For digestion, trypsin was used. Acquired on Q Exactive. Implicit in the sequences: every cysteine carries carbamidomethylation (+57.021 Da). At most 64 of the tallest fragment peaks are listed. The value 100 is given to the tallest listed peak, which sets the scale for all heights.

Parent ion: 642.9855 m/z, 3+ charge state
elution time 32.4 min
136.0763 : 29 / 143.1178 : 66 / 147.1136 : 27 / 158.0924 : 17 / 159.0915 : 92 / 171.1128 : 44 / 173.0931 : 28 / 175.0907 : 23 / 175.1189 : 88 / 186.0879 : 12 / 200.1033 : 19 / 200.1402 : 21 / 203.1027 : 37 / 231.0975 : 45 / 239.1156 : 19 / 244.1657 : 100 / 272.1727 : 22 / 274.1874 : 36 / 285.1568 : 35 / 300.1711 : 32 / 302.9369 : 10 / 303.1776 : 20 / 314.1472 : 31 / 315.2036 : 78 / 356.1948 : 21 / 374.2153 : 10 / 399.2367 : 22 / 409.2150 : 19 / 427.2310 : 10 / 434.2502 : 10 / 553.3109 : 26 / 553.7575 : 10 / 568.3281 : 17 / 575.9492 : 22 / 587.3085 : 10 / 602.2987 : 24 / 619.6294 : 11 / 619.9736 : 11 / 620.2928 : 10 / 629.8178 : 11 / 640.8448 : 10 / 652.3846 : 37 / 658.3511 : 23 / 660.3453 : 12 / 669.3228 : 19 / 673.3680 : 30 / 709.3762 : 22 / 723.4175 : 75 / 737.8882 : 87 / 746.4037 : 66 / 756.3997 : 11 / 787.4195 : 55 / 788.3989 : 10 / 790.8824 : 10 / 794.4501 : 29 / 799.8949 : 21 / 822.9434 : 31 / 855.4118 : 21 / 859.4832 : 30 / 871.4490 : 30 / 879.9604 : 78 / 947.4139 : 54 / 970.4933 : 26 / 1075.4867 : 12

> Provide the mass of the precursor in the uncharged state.
It comes to 1925.935 Da, via (m/z − 1.00728) × 3.

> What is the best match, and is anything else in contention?
TEVTHTYDWAAVTHPAK
ID confidence: very high, 99%

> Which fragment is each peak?
136.0763 = immonium Y; 147.1136 = y1; 159.0915 = immonium W; 200.1402 = y2-H2O; 203.1027 = a2; 231.0975 = b2; 315.2036 = y3; 434.2502 = y4-H2O; 553.3109 = y5; 629.8178 = y11^2; 652.3846 = y6; 669.3228 = b6; 723.4175 = y7; 790.8824 = y14-NH3^2; 794.4501 = y8; 855.4118 = b15^2; 947.4139 = b8

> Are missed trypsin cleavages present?
No missed cleavages.

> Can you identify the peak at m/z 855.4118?
The ion b15^2 gives the peak at m/z 855.4118; it corresponds to the first 15 residues (TEVTHTYDWAAVTHP), charge 2+.